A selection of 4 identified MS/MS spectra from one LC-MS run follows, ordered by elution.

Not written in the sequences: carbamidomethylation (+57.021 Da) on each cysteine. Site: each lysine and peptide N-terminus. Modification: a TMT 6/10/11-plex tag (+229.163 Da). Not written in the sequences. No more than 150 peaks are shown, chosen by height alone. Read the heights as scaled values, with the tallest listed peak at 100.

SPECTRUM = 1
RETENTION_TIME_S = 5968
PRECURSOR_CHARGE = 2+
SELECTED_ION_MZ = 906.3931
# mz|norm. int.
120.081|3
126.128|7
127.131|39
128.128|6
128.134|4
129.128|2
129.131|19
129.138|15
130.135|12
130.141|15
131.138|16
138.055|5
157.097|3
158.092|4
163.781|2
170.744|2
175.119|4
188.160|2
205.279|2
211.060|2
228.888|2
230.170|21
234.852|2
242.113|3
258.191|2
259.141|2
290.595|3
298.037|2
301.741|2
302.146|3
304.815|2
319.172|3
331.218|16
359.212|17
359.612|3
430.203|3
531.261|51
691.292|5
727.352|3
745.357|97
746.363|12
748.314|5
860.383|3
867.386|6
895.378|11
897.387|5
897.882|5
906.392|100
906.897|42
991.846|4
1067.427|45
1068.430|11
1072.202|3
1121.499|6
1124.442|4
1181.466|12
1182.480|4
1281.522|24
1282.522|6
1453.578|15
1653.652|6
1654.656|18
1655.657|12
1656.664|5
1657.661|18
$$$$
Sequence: EGDCGFGDGGPSGASGR
Reliability: very strong, 99%
Runners-up: none close
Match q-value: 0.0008
Order not shown by the fragments: G2-D3, P11-A14, S15-G16
Fragment matches: 120.08 Imm-F, 126.13 reporter ion, 127.13 reporter ion, 128.13 reporter ion, 128.13 reporter ion, 129.13 reporter ion, 129.13 reporter ion, 129.14 reporter ion, 130.14 reporter ion, 130.14 reporter ion, 131.14 reporter ion, 158.09 y1-NH3, 175.12 y1, 230.17 intact tag, 242.11 internal-GPS, 302.15 y3-NH3, 319.17 y3, 331.22 a1, 359.21 b1, 430.20 y5-NH3, 531.26 b3, 691.29 b4, 727.35 y9-H2O, 745.36 y9, 746.36 y9 M+1, 748.31 b5, 860.38 y10, 867.39 a6, 895.38 b6, 897.39 precursor-H2O^2+, 897.88 precursor-H2O^2+ M+1, 906.39 precursor^2+, 906.90 precursor^2+ M+1, 1067.43 b8, 1068.43 b8 M+1, 1121.50 y13, 1124.44 b9, 1181.47 b10, 1281.52 y14, 1282.52 y14 M+1, 1453.58 y16

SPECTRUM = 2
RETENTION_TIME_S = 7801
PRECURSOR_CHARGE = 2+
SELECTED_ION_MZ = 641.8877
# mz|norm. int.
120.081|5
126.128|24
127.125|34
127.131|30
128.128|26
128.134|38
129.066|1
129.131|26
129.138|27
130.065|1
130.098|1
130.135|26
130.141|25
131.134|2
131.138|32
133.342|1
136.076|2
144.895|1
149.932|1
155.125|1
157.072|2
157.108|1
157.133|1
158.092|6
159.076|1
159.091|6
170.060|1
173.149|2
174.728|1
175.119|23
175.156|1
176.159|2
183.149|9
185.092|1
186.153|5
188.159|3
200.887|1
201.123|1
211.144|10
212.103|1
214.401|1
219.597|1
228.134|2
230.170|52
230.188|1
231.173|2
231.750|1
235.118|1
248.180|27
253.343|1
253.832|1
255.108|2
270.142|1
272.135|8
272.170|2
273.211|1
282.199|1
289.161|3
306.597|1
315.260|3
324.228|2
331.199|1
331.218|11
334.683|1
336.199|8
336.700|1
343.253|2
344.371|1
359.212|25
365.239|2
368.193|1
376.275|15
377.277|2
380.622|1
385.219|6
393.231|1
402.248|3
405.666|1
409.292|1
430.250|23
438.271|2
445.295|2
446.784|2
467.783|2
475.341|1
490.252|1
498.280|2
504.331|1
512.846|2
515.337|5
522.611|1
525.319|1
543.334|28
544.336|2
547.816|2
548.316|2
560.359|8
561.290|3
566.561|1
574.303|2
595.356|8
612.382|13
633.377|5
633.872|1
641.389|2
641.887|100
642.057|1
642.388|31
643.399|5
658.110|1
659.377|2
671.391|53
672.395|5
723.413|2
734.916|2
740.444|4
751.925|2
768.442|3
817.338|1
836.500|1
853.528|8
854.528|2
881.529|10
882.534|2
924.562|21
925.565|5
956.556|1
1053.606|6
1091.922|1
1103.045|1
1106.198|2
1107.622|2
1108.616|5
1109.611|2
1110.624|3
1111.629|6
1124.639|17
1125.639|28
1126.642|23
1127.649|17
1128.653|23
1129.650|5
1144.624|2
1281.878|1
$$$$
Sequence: EALQPLINR
Reliability: very strong, 99%
Runners-up: none close
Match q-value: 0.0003
Order not shown by the fragments: none
Fragment matches: 126.13 reporter ion, 127.13 reporter ion, 127.13 reporter ion, 128.13 reporter ion, 128.13 reporter ion, 129.13 reporter ion, 129.14 reporter ion, 130.14 reporter ion, 130.14 reporter ion, 131.13 reporter ion, 131.14 reporter ion, 157.11 y1-H2O, 158.09 y1-NH3, 175.12 y1, 183.15 internal-PL-CO, 211.14 internal-PL, 228.13 internal-IN, 230.17 intact tag, 231.17 intact tag M+1, 272.14 y2-NH3, 289.16 y2, 324.23 internal-PLI, 331.22 a1, 359.21 b1, 385.22 y3-NH3, 402.25 y3, 430.25 b2, 438.27 internal-PLIN, 525.32 b3-H2O, 543.33 b3, 544.34 b3 M+1, 595.36 y5-NH3, 612.38 y5, 633.38 precursor-NH3^2+, 641.89 precursor^2+, 642.39 precursor^2+ M+1, 643.40 a4, 671.39 b4, 672.40 b4 M+1, 723.41 y6-NH3, 740.44 y6, 768.44 b5, 836.50 y7-NH3, 853.53 y7, 854.53 y7 M+1, 881.53 b6, 882.53 b6 M+1, 924.56 y8, 925.57 y8 M+1

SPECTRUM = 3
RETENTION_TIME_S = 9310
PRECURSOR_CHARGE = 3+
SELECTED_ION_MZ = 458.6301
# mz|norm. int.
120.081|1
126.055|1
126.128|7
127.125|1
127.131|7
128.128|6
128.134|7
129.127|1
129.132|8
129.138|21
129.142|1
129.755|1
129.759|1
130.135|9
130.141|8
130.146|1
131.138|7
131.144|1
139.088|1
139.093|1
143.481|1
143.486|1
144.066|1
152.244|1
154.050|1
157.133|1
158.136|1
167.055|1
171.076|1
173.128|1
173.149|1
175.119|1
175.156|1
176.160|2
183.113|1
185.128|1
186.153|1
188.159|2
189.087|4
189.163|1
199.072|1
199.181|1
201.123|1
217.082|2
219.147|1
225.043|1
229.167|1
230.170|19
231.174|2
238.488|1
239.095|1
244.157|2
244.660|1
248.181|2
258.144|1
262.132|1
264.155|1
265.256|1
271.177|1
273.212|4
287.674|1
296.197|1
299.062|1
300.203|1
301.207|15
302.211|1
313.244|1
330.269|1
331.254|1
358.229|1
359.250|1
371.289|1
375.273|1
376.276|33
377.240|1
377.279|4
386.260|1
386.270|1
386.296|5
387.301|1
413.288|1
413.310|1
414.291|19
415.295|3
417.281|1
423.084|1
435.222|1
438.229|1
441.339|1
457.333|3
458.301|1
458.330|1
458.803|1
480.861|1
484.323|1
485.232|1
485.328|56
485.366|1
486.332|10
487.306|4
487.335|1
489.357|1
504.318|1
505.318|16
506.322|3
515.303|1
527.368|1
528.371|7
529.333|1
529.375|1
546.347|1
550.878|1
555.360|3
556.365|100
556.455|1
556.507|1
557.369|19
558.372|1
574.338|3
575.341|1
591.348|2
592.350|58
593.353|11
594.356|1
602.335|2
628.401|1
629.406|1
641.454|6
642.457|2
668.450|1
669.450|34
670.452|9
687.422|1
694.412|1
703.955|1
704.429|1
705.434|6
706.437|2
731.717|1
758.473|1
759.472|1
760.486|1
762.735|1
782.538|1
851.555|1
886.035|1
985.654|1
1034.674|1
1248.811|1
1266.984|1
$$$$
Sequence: AIAALISEK
Reliability: very strong, 99%
Runners-up: none close
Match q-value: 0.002
Order not shown by the fragments: none
Fragment matches: 126.13 reporter ion, 127.13 reporter ion, 127.13 reporter ion, 128.13 reporter ion, 128.13 reporter ion, 129.13 reporter ion, 129.13 reporter ion, 129.14 reporter ion, 129.14 reporter ion, 130.14 reporter ion, 130.14 reporter ion, 130.15 reporter ion, 131.14 reporter ion, 131.14 reporter ion, 157.13 internal-IA-CO, 173.13 internal-IS-CO, 183.11 internal-IS-H2O, 185.13 internal-IA, 189.09 internal-SE-CO, 199.07 internal-SE-H2O, 201.12 internal-IS, 217.08 internal-SE, 230.17 intact tag, 231.17 intact tag M+1, 244.16 y2-H2O^2+, 244.66 y2-H2O^2+ M+1, 273.21 a1, 287.67 y3-H2O^2+, 301.21 b1, 302.21 b1 M+1, 359.25 y1-NH3, 376.28 y1, 377.28 y1 M+1, 386.30 a2, 387.30 a2 M+1, 414.29 b2, 415.30 b2 M+1, 485.33 b3, 486.33 b3 M+1, 487.31 y2-H2O, 487.34 b3 M+2, 505.32 y2, 506.32 y2 M+1, 528.37 a4, 529.38 a4 M+1, 556.37 b4, 557.37 b4 M+1, 558.37 b4 M+2, 574.34 y3-H2O, 575.34 y3-H2O M+1, 592.35 y3, 593.35 y3 M+1, 594.36 y3 M+2, 641.45 a5, 642.46 a5 M+1, 669.45 b5, 670.45 b5 M+1, 687.42 y4-H2O, 705.43 y4, 706.44 y4 M+1, 782.54 b6, 851.56 b7-H2O

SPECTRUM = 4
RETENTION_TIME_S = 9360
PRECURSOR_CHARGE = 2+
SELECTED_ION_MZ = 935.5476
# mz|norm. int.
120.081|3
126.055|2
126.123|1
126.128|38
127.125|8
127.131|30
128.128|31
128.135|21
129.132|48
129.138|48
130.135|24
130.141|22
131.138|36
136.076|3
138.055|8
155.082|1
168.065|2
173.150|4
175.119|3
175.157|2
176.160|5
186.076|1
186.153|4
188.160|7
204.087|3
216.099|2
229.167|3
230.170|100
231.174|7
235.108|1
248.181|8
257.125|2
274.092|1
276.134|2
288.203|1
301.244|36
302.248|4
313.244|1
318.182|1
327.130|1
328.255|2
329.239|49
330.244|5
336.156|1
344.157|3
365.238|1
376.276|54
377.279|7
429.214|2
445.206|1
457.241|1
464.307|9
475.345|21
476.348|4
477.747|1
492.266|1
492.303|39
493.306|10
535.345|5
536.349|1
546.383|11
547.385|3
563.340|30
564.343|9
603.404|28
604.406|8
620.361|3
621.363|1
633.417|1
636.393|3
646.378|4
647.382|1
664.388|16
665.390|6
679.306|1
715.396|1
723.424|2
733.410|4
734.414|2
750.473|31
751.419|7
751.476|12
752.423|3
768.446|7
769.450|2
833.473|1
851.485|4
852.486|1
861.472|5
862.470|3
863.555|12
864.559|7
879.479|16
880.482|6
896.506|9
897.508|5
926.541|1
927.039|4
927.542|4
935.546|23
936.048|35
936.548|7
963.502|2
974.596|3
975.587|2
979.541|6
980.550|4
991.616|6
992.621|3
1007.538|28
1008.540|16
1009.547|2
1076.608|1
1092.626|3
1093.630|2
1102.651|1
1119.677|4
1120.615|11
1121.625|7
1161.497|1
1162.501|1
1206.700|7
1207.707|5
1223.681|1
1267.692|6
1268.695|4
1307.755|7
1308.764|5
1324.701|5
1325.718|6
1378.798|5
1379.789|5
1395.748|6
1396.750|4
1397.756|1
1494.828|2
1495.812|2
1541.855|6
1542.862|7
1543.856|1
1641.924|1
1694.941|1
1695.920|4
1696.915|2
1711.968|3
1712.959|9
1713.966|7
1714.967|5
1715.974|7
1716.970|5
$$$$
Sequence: VYATSQQIFGAVK
Reliability: very strong, 99%
Runners-up: none close
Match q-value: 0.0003
Order not shown by the fragments: none
Fragment matches: 120.08 Imm-F, 126.12 reporter ion, 126.13 reporter ion, 127.13 reporter ion, 127.13 reporter ion, 128.13 reporter ion, 128.14 reporter ion, 129.13 reporter ion, 129.14 reporter ion, 130.14 reporter ion, 130.14 reporter ion, 131.14 reporter ion, 136.08 Imm-Y, 216.10 internal-SQ, 230.17 intact tag, 231.17 intact tag M+1, 235.11 internal-YA, 257.13 internal-QQ, 276.13 internal-FGA, 301.24 a1, 302.25 a1 M+1, 318.18 internal-IFG, 329.24 b1, 330.24 b1 M+1, 336.16 internal-YAT, 344.16 internal-SQQ, 376.28 y1, 377.28 y1 M+1, 445.21 internal-TSQQ, 457.24 internal-SQQI, 464.31 a2, 475.35 y2, 476.35 y2 M+1, 492.30 b2, 493.31 b2 M+1, 535.35 a3, 536.35 a3 M+1, 546.38 y3, 547.39 y3 M+1, 563.34 b3, 564.34 b3 M+1, 603.40 y4, 604.41 y4 M+1, 636.39 a4, 646.38 b4-H2O, 647.38 b4-H2O M+1, 664.39 b4, 665.39 b4 M+1, 723.42 a5, 733.41 b5-H2O, 734.41 b5-H2O M+1, 750.47 y5, 751.42 b5, 751.48 y5 M+1, 752.42 b5 M+1, 851.49 a6, 852.49 a6 M+1, 861.47 b6-H2O, 862.47 b6-H2O M+1, 863.56 y6, 864.56 y6 M+1, 879.48 b6, 880.48 b6 M+1, 926.54 precursor-H2O^2+, 927.04 precursor-NH3^2+, 927.54 precursor-NH3^2+ M+1, 935.55 precursor^2+, 936.05 precursor^2+ M+1, 936.55 precursor^2+ M+2, 974.60 y7-NH3, 979.54 a7, 980.55 a7 M+1, 991.62 y7, 992.62 y7 M+1, 1007.54 b7, 1008.54 b7 M+1, 1009.55 b7 M+2, 1092.63 a8, 1093.63 a8 M+1, 1102.65 y8-NH3, 1119.68 y8, 1120.62 b8, 1121.63 b8 M+1, 1206.70 y9, 1207.71 y9 M+1, 1267.69 b9, 1268.70 b9 M+1, 1307.76 y10, 1308.76 y10 M+1, 1324.70 b10, 1378.80 y11, 1379.79 y11 M+1, 1395.75 b11, 1396.75 b11 M+1, 1397.76 b11 M+2, 1494.83 b12, 1541.86 y12, 1542.86 y12 M+1, 1543.86 y12 M+2

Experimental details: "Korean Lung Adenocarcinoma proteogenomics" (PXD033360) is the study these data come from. Species sampled: Homo sapiens. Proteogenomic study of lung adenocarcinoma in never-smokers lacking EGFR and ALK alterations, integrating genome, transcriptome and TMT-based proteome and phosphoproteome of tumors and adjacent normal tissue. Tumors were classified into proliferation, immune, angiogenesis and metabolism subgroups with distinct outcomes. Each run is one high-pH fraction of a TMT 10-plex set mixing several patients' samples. Sample details: material: lung tissue; clinical group: never-smoker lung adenocarcinoma without EGFR or ALK alteration; extract: tryptic peptides, high-pH reversed-phase fraction, global proteome; fraction: 23. The digestion used trypsin. The instrument in this experiment was Q Exactive; ions were fragmented by HCD.